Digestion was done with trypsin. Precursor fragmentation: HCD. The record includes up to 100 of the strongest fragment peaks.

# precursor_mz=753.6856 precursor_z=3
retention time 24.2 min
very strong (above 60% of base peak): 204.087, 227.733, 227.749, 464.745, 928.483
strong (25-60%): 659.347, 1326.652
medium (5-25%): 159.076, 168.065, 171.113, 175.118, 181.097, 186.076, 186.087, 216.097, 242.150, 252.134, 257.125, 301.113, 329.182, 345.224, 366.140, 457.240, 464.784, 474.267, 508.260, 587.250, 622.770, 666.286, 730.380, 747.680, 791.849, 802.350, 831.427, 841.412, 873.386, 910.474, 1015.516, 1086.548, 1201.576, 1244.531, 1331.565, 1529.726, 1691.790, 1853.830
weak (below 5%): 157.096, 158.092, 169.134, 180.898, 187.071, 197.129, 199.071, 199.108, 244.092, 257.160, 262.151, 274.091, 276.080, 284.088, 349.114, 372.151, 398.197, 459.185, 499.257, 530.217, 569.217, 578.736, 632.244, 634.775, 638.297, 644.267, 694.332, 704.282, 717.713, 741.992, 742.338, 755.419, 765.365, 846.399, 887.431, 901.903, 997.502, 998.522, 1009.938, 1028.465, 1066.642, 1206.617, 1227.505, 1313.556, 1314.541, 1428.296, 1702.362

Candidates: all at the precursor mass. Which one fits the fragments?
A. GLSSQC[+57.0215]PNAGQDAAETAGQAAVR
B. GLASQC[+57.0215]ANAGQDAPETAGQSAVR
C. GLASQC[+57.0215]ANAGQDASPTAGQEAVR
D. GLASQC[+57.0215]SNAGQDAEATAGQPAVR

C: GLASQC[+57.0215]ANAGQDASPTAGQEAVR.

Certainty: 99%
Fragment assignments:
158.092,y1-NH3
159.076,int. AS
171.113,b2
175.118,y1
181.097,int. PT-H2O
186.087,int. AN
187.071,int. DA
199.108,int. PT
216.097,int. SQ
242.150,b3
244.092,int. QD
257.125,int. ANA
257.160,y2-NH3
301.113,int. GQD
329.182,b4
345.224,y3
372.151,int. AGQD
457.240,b5
464.745,y9++
474.267,y4
499.257,y10-H2O++
508.260,y10++
659.347,y6
730.380,y7
747.680,precursor-H2O+++
802.350,b8
831.427,y8
873.386,b9
901.903,y18++
910.474,y9-H2O
928.483,y9
997.502,y10-H2O
1015.516,y10
1086.548,y11
1201.576,y12
1227.505,b13-NH3
1244.531,b13
1313.556,b14-H2O
1314.541,b14-NH3
1331.565,b14